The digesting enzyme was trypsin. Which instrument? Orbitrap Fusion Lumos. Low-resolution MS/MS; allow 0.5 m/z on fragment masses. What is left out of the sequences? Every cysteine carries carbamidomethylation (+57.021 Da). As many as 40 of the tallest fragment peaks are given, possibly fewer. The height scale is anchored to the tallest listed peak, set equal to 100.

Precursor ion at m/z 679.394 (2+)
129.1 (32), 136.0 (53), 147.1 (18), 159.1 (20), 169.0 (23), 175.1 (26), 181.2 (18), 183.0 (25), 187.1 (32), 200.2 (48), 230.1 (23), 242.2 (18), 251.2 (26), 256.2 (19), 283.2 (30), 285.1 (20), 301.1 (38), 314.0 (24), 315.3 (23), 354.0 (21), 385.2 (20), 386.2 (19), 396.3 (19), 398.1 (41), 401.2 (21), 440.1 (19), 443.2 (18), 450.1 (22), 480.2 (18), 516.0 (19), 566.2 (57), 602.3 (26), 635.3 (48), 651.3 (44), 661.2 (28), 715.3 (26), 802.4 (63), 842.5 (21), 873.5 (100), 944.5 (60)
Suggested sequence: AQTLAASILNISR - 0.99
Modifications: none
Formula: C58H104N18O19
Theoretical neutral mass: 1356.7725 Da
Explained intensity: 38%
Bond coverage: 8 of 12
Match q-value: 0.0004
Precursor neutral mass: 1356.773 Da
Peak identities:
129.1 32 ?
136.0 53 ?
147.1 18 ?
159.1 20 ?
169.0 23 ?
175.1 26 y1
181.2 18 ?
183.0 25 b2-17
187.1 32 ?
200.2 48 b2
230.1 23 ?
242.2 18 ?
251.2 26 ?
256.2 19 ?
283.2 30 b3-18
285.1 20 ?
301.1 38 b3
314.0 24 ?
315.3 23 ?
354.0 21 ?
385.2 20 ?
386.2 19 ?
396.3 19 b4-18
398.1 41 ?
401.2 21 ?
440.1 19 ?
443.2 18 ?
450.1 22 ?
480.2 18 ?
516.0 19 ?
566.2 57 ?
602.3 26 y5
635.3 48 ?
651.3 44 ?
661.2 28 ?
715.3 26 y6
802.4 63 y7
842.5 21 ?
873.5 100 y8
944.5 60 y9